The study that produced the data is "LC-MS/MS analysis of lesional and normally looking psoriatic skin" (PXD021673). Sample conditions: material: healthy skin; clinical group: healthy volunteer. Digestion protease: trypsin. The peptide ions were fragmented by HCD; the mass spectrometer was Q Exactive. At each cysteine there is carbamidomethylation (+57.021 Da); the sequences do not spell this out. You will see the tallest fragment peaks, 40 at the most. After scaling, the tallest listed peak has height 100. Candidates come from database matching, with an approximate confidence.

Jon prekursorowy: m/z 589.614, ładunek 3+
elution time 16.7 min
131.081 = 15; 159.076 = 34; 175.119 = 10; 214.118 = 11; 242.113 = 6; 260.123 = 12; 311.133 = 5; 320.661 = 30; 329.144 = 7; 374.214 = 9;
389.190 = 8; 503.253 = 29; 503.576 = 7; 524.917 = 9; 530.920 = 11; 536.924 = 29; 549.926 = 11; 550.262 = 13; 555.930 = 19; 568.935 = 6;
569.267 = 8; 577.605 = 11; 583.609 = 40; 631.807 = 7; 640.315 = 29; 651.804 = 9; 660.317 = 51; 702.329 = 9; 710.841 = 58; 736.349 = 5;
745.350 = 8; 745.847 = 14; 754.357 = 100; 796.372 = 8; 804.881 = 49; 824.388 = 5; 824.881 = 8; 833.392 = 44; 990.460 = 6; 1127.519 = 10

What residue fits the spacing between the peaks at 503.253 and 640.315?
The gap comes to 137.062. The residue that fits is histidine (H), residue mass 137.059.

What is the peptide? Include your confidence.
TGTSTGGRQGSHHEQAR (high, 99%)

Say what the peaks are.
m/z 754.36: y14++
m/z 710.84: y13++
m/z 660.32: y12++
m/z 804.88: y15++
m/z 833.39: y16++
m/z 583.61: parent-H2O+++
m/z 159.08: b2
m/z 320.66: y5++
m/z 503.25: y4
m/z 536.92: y15+++
m/z 640.32: y5
m/z 555.93: y16+++
m/z 131.08: a2
m/z 745.85: y14-NH3++
m/z 260.12: b3
m/z 1127.52: b12
m/z 175.12: y1
m/z 374.21: y3
m/z 702.33: y13-NH3++
m/z 651.80: y12-NH3++
m/z 796.37: y15-NH3++
m/z 389.19: y6++
m/z 824.88: y16-NH3++
m/z 745.35: y14-H2O++
m/z 631.81: y11++
m/z 329.14: b4-H2O
m/z 990.46: b11
m/z 242.11: b3-H2O
m/z 824.39: y16-H2O++